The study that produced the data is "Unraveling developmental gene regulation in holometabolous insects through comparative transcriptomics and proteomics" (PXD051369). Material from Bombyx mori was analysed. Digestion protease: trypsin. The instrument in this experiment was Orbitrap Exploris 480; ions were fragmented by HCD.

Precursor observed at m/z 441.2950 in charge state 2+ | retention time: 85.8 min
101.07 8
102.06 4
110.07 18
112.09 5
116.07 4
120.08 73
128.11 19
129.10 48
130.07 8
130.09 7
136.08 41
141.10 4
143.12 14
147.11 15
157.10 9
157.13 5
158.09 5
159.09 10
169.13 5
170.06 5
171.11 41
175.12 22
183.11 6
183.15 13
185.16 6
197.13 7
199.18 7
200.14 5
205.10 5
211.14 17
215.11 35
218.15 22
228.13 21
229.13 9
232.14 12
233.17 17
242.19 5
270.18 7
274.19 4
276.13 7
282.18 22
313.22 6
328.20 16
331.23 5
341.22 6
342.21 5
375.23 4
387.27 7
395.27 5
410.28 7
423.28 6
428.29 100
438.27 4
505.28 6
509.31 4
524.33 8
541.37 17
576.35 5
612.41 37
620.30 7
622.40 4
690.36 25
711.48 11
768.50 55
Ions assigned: y1 147.11; y2 218.15; y3 331.23; y4 428.29; y5 541.37; y6 612.41; y7 711.48; y8 768.50; b2 171.11; b3 270.18; b4 341.22; y1-H2O 129.10; y1-NH3 130.09; y2-H2O 200.14; y3-H2O 313.22; y4-H2O 410.28; a2 143.12; a3 242.19; int(GVA) 228.13; int(ALP) 282.18; int(ALPL) 395.27
Match: IGVALPLAK
Estimated confidence: very strong, 99%
PTMs: none | Calculated monoisotopic mass: 880.5746 Da | Intensity explained: 48% | Bond coverage: 8 of 8 | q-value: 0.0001